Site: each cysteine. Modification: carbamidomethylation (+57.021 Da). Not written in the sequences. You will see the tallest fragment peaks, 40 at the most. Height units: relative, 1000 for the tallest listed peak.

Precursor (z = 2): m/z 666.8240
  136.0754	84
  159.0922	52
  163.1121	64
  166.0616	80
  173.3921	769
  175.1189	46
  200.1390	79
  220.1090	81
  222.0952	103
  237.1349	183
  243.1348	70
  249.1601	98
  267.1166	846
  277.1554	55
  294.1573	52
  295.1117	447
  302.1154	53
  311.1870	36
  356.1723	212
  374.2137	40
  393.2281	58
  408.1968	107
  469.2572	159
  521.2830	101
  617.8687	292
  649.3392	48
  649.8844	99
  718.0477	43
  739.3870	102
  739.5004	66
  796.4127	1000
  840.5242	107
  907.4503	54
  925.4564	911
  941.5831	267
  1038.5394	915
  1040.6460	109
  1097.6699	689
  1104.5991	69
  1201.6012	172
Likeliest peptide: MYLEGAFFQAR
Estimated confidence: 99%
Modifications: none
Formula: C62H89N15O16S
Mass error: +0.2 ppm
Share of listed intensity explained: 57%
Backbone bonds with an ion: 8 of 10
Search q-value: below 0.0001
From protein: DNA-directed RNA polymerase subunit beta (rpoB, A0A0D8FWV3)
Residues: 257-267
Species: Ferrimicrobium acidiphilum
Neutral mass: 1331.633 Da
Residues the ladder does not order: A6-F7, Q9-A10
Explained peaks: immonium Y (136.0754); y1 (175.1189); int. LE (243.1348); int. YL-CO (249.1601); a2 (267.1166); int. YL (277.1554); b2 (295.1117); y3 (374.2137); b3 (408.1968); y4 (521.2830); y6 (739.3870); y7 (796.4127); y8-H2O (907.4503); y8 (925.4564); y9 (1038.5394); y10 (1201.6012)
Likely also present: VHGVTTPVIVGVR/2 at m/z 667.40, with b2 (237.1349); b3 (294.1573); b4 (393.2281); y9 (941.5831); y10 (1040.6460); y11 (1097.6699)

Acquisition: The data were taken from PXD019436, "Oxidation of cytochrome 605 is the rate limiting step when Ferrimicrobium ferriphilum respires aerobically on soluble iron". The sample under study is from Ferrimicrobium acidiphilum DSM 19497. The digestion used trypsin. Spectra were acquired by HCD fragmentation; the instrument was Orbitrap Fusion.